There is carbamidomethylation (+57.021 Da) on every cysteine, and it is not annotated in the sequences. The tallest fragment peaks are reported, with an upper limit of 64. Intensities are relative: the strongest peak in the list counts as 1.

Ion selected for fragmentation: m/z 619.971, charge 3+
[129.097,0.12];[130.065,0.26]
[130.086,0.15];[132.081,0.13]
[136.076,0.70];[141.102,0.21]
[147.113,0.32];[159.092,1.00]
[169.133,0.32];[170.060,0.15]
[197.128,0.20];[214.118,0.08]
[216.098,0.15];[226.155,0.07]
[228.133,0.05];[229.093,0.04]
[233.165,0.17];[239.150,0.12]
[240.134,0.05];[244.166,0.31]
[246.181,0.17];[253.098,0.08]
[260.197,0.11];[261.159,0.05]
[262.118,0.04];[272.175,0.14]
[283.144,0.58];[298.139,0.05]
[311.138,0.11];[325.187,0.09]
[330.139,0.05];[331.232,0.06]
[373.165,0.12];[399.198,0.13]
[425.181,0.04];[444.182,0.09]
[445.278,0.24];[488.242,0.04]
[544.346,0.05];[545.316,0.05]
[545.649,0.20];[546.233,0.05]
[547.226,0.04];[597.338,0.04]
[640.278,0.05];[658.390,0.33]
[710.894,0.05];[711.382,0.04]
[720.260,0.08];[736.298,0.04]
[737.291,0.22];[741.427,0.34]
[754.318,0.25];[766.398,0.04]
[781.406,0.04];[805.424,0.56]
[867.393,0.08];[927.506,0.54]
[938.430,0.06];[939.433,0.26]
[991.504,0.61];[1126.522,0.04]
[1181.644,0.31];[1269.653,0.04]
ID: YFNTNNIWM[+15.9949]NVNAIK [very strong]
Chemical formula: C84H124N22O24S
Theoretical neutral mass: 1856.8880 Da
Explained intensity: 62%
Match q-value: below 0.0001
From protein: UTP--glucose-1-phosphate uridylyltransferase (SMACR_04810, A0A8S8ZWD4)
Location: 335-349
Organism: Sordaria macrospora
Precursor neutral mass: 1856.891 Da
Residues the ladder does not order: Y1-F2, T4-N5
Labelled peaks: 130.086 = y1-NH3; 136.076 = imm Y; 147.113 = y1; 159.092 = imm W; 214.118 = int. NV; 216.098 = int. NT; 228.133 = int. NI; 229.093 = int. NN; 260.197 = y2; 262.118 = int. FN; 283.144 = a2; 311.138 = b2; 330.139 = int. NTN; 331.232 = y3; 399.198 = int. NVNA; 425.181 = b3; 444.182 = int. NTNN; 445.278 = y4; 544.346 = y5; 640.278 = b5; 658.390 = y6; 736.298 = b6-H2O; 737.291 = b6-NH3; 741.427 = y7-CH4SO; 754.318 = b6; 805.424 = y7; 867.393 = b7; 927.506 = y8-CH4SO; 991.504 = y8

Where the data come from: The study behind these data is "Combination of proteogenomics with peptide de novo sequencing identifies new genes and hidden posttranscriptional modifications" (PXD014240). Sample species: Sordaria macrospora. Recorded for this sample: strain: R19027 (wild type); genotype: wild type; genome: PRJNA391581; material: mycelium; time: 7 days; medium: BMM liquid medium; method: trypsin digestion, pH 8. Digestion was done with trypsin.